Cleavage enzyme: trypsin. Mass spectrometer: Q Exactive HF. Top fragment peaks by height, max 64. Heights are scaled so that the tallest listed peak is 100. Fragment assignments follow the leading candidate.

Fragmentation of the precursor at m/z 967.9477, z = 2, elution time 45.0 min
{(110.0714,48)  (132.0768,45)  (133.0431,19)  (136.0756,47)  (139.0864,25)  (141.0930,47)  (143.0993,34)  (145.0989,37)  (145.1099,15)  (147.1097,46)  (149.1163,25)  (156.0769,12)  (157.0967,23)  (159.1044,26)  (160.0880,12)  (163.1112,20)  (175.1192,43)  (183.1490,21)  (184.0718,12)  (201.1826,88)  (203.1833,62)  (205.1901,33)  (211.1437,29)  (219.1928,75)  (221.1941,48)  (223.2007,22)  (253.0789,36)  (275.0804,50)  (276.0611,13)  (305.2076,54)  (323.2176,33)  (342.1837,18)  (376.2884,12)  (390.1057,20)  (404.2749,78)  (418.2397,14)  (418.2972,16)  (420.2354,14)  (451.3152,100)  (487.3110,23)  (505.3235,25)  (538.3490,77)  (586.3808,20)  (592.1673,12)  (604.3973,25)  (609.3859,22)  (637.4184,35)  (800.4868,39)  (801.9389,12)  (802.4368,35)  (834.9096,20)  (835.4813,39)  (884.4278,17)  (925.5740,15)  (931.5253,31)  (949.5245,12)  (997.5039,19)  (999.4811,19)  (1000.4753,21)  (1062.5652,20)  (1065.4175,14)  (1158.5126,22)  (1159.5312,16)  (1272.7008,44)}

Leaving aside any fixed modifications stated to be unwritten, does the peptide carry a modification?
Yes. The peptide carries the following: carbamidomethylation on C2 and an iTRAQ 8-plex tag on K14.

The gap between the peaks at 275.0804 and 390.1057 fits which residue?
The step is 115.0253; aspartate (D) has residue mass 115.0269 and matches it.

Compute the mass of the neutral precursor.
Neutral mass = 2 × (m/z − 1.00728) = 1933.881 Da.

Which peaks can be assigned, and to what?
{"y1": 451.3152, "y2": 538.3490, "b2": 275.0804, "Imm-Y": 136.0756, "y8": 1272.7008, "y4": 800.4868, "y3": 637.4184, "y5": 931.5253, "y6": 1062.5652, "b3": 390.1057, "Imm-C(cam)": 133.0431, "internal PLM": 342.1837, "b5": 592.1673}

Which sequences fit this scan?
{"NC[+57.0215]DSDAPLMMYVSK[+304.2054]": "very high"}